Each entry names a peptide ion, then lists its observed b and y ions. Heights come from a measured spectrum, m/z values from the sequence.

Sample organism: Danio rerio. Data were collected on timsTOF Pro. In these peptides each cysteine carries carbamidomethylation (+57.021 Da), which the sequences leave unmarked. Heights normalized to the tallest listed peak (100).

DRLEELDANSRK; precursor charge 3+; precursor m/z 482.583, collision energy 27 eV
272.135 28 b2
288.167 24 y5(2+)
303.214 10 y2
322.156 51 b5(2+)
345.680 22 y6(2+)
378.698 31 b6(2+)
385.219 38 b3
390.246 34 y3
402.222 12 y7(2+)
436.211 29 b7(2+)
466.743 21 y8(2+)
471.730 18 b8(2+)
504.289 39 y4
514.262 93 b4
575.326 68 y5
587.807 20 y10(2+)
643.305 100 b5
690.353 68 y6
756.389 18 b6
803.437 7 y7
871.416 29 b7
932.480 8 y8
942.453 10 b8

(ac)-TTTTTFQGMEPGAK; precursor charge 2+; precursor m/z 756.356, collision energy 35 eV
275.171 29 y3
346.161 21 b3
372.224 100 y4
447.209 41 b4
501.267 25 y5
548.256 47 b5
632.307 54 y6
689.329 95 y7
695.325 34 b6
817.387 9 y8
880.405 82 b8
964.456 44 y9
1065.503 20 y10
1166.551 71 y11

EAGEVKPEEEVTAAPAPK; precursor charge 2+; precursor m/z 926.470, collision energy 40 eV
315.203 62 y3
387.151 73 b4
412.255 41 y4
483.293 26 y5
486.219 22 b5
554.330 43 y6
614.314 31 b6
655.377 39 y7
711.367 33 b7
840.410 46 b8
883.488 60 y9
969.452 11 b9
1238.626 100 y12

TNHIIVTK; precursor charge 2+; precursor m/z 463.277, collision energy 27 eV
216.098 4 b2
248.160 29 y2
347.229 30 y3
353.157 100 b3
460.313 29 y4
466.241 68 b4
573.397 53 y5
579.325 54 b5
678.393 20 b6
710.456 40 y6
779.441 6 b7
824.499 4 y7

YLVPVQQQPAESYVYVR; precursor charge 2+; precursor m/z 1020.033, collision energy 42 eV
274.187 100 y2
277.155 76 b2
376.223 58 b3
437.251 43 y3
473.276 49 b4
536.319 64 y4
572.344 63 b5
699.382 28 y5
700.403 81 b6
786.414 13 y6
828.461 78 b7
915.457 15 y7
956.520 58 b8
986.494 13 y8
1083.547 81 y9
1211.605 16 y10
1340.684 30 b12

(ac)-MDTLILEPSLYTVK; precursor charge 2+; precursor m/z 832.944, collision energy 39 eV
289.085 50 b2
347.229 50 y3
390.133 66 b3
503.217 100 b4
510.292 27 y4
616.301 57 b5
623.376 30 y5
729.385 30 b6
807.461 64 y7
936.504 35 y8
1049.588 51 y9
1162.672 45 y10